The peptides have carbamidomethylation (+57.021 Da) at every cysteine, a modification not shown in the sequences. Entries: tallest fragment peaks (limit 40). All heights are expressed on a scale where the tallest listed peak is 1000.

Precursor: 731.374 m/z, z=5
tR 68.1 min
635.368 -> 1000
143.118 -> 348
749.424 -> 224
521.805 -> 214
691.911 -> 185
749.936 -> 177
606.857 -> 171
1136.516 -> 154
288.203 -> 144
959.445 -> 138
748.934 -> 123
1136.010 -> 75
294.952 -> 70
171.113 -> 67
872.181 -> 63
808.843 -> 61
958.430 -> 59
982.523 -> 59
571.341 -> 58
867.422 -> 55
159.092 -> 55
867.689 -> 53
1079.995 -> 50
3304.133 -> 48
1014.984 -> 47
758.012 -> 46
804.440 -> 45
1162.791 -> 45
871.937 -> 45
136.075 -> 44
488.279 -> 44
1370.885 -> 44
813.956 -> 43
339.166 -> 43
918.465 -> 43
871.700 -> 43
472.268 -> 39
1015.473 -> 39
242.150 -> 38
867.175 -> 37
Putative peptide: GLEN(deam)TLHDAKHWHDMELQNLGAVVGRLEAELR (60%); GLENTLHDAKHWHDMELQN(deam)LGAVVGRLEAELR (10%)
Too few site-determining ions to place the modification firmly.
Fragment matches (best match): 288.203 = y2, 488.279 = y4, 472.268 = y8^2, 521.805 = y9^2, 571.341 = y10^2, 606.857 = y11^2, 635.368 = y12^2, 691.911 = y13^2, 748.934 = y14^2, 171.113 = b2, 958.430 = b16^2, 1014.984 = b17^2, 1136.010 = b19^2, 804.440 = y15-17^2, 143.118 = a2, 242.150 = LQ internal, 159.092 = imm(W), 1136.516 = b19^2 isotope

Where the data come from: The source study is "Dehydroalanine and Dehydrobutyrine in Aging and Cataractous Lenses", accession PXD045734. The analysed material came from Homo sapiens. Protein cleavage by trypsin. Instrument: Q Exactive; fragmentation: HCD.